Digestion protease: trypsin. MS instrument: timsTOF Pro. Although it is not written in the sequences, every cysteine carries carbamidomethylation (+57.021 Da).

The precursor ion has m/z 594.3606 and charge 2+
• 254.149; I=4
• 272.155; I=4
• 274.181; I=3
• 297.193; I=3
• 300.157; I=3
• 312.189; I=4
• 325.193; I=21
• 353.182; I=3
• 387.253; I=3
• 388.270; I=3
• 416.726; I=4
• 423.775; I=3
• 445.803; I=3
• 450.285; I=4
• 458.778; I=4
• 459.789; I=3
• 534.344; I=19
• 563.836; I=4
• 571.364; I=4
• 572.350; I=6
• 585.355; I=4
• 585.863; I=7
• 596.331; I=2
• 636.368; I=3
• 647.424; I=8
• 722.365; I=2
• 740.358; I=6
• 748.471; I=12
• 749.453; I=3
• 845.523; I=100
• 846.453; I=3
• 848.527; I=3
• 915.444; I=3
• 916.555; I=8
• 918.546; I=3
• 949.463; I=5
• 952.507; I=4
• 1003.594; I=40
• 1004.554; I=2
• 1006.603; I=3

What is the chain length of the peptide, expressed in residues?
11 amino acid residues.

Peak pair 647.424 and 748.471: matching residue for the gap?
Measured gap 101.047 versus residue mass 101.048: a match to threonine (T).

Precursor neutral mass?
The m/z less the proton mass (1.00728), all multiplied by 2, is 1186.707 Da.

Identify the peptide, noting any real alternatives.
ALSAPTLFIVR
ID confidence: near certain, 99%

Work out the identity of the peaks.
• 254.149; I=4 b3-18
• 272.155; I=4 b3
• 274.181; I=3 unknown
• 297.193; I=3 unknown
• 300.157; I=3 unknown
• 312.189; I=4 internal PTL
• 325.193; I=21 b4-18
• 353.182; I=3 unknown
• 387.253; I=3 unknown
• 388.270; I=3 unknown
• 416.726; I=4 unknown
• 423.775; I=3 unknown
• 445.803; I=3 unknown
• 450.285; I=4 unknown
• 458.778; I=4 y8^2+
• 459.789; I=3 unknown
• 534.344; I=19 y4
• 563.836; I=4 unknown
• 571.364; I=4 unknown
• 572.350; I=6 unknown
• 585.355; I=4 precursor-18^2+
• 585.863; I=7 unknown
• 596.331; I=2 unknown
• 636.368; I=3 b7-18
• 647.424; I=8 y5
• 722.365; I=2 unknown
• 740.358; I=6 unknown
• 748.471; I=12 y6
• 749.453; I=3 unknown
• 845.523; I=100 y7
• 846.453; I=3 unknown
• 848.527; I=3 unknown
• 915.444; I=3 unknown
• 916.555; I=8 y8
• 918.546; I=3 unknown
• 949.463; I=5 unknown
• 952.507; I=4 unknown
• 1003.594; I=40 y9
• 1004.554; I=2 unknown
• 1006.603; I=3 unknown

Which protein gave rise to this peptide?
Magnesium and cobalt efflux protein corB (CCNA_03112, A0A0H3CDZ1), residues 127 to 137.

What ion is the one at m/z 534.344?
Ion: y4. m/z: 534.344. Corresponds to the last 4 residues (FIVR), charge 1+.

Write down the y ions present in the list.
y4, y5, y6, y7, y8 and y9.